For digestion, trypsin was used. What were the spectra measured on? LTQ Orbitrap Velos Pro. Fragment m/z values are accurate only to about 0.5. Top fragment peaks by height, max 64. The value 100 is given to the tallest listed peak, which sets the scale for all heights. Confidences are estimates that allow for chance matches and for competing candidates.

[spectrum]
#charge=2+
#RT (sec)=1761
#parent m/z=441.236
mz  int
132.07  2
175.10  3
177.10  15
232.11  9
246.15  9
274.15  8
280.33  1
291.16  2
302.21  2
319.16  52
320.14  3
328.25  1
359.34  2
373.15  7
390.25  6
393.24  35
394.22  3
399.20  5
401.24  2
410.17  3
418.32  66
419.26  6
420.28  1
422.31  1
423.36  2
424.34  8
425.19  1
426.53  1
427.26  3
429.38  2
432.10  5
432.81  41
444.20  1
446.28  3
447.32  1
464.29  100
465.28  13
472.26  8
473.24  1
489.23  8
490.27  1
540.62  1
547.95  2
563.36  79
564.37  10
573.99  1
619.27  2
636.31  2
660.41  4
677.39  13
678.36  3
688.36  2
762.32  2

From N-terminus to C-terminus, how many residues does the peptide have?
The peptide has 7 residues.

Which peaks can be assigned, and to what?
175.10 y_1 +R, 246.15 y_2 +A, 393.24 y_3 +F, 464.29 y_4 +A, 563.36 y_5 +V, 677.39 y_6 +N, 319.16 b_2 +[Carbamidomethyl]-FN, 418.32 b_3 +V, 489.23 b_4 +A, 636.31 b_5 +F, 446.28 y_4-H2O, 660.41 y_6-NH3, 472.26 b_4-NH3, 177.10 a_1, 390.25 a_3, 394.22 y_3 iso1, 419.26 b_3 iso1, 465.28 y_4 iso1, 473.24 b_4-NH3 iso1, 490.27 b_4 iso1, 564.37 y_5 iso1, 678.36 y_6 iso1

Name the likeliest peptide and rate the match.
[Carbamidomethyl]-FNVAFAR (good)

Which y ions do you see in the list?
y1, y2, y3, y4, y5 and y6.